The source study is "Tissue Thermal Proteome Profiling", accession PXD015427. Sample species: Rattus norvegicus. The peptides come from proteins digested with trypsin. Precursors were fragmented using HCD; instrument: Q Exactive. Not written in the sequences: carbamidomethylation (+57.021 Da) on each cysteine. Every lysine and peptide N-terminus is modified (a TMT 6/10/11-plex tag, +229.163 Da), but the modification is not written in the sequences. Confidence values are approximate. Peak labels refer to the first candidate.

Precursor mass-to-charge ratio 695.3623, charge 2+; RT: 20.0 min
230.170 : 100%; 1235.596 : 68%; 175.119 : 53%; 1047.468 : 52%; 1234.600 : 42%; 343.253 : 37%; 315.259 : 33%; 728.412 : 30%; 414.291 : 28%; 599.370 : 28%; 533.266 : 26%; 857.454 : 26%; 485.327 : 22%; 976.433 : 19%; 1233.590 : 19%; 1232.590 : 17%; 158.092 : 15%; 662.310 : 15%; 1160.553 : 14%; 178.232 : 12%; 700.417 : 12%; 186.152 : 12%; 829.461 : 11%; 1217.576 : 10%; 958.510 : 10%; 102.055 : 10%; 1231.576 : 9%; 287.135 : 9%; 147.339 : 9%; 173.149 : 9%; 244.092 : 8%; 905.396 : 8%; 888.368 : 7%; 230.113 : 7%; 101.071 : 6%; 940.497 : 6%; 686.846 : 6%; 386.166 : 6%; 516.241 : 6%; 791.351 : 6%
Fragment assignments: y1 +R at 175.119; y4 +TQE at 533.266; y5 +E at 662.310; y6 +E at 791.351; y7 +N at 905.396; y8 +A at 976.433; y9 +A at 1047.468; b1 +I at 343.253; b2 +A at 414.291; b3 +A at 485.327; b4 +N at 599.370; b5 +E at 728.412; b6 +E at 857.454; b7 +T at 958.510; y1-NH3 at 158.092; y2-NH3 at 287.135; y4-NH3 at 516.241; y7-NH3 at 888.368; b7-H2O at 940.497; a1 at 315.259; a5 at 700.417; a6 at 829.461; parent-NH3++ at 686.846; int TQ at 230.113; int NE at 244.092; int AANE at 386.166; Imm-Q at 101.071; Imm-E at 102.055; intact tag at 230.170
Peptide call: IAANEETQER
Chance of being right: 99%
Alternatives: none
Modified residues: only the fixed ones | Formula: C54[13C]4H97N16[15N]O22 | Calculated monoisotopic mass: 1388.7099 Da | Precursor error: +0.1 ppm | Matched intensity: 73% | Backbone bonds with an ion: 8 of 9 | Protein match: Nuclear autoantigenic sperm protein (Nasp, Q66HD3) | Residues: 446-455 | Neutral mass: 1388.710 Da | Residues the ladder does not order: Q8-E9